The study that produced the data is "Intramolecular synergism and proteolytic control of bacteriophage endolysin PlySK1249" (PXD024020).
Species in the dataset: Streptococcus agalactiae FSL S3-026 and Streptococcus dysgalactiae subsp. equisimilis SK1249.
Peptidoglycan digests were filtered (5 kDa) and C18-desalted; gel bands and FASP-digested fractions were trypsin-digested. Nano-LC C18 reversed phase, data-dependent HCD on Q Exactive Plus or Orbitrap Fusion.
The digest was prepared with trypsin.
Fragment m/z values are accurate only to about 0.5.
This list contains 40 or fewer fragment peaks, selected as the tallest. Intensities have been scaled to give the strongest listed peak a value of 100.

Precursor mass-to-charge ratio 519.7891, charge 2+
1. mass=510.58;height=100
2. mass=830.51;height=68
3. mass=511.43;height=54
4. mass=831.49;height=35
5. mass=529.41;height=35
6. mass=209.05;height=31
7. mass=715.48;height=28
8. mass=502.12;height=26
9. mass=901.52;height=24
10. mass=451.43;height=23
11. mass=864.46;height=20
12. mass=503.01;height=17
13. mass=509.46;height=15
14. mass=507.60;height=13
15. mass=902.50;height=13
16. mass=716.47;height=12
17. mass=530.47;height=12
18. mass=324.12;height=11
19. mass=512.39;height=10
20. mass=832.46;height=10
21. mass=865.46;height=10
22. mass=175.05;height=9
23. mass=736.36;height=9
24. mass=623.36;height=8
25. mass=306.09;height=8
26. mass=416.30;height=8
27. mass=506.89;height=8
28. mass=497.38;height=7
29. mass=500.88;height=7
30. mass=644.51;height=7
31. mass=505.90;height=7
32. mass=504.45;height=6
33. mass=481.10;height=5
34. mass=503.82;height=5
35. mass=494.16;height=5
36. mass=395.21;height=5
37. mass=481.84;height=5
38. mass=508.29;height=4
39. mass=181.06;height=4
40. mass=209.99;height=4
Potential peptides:
* HADADILKR (99%)
PTMs: none
Molecular formula: C44H75N15O14
Theoretical neutral mass: 1037.5618 Da
Precursor mass error: +1.8 ppm
Bond coverage: 8 of 8
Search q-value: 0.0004
From protein: Nucleoside diphosphate kinase (ndk, Q8E5R4)
Location: 39-47
Peaks accounted for: 175.05 -> y1, 181.06 -> a2, 209.05 -> b2, 306.09 -> b3-H2O, 324.12 -> b3, 395.21 -> b4, 416.30 -> y3, 451.43 -> y8++, 510.58 -> parent-H2O++, 529.41 -> y4, 530.47 -> y4 13C, 623.36 -> b6, 644.51 -> y5, 715.48 -> y6, 716.47 -> y6 13C, 736.36 -> b7, 830.51 -> y7, 831.49 -> y7 13C, 864.46 -> b8, 865.46 -> b8 13C, 901.52 -> y8, 902.50 -> y8 13C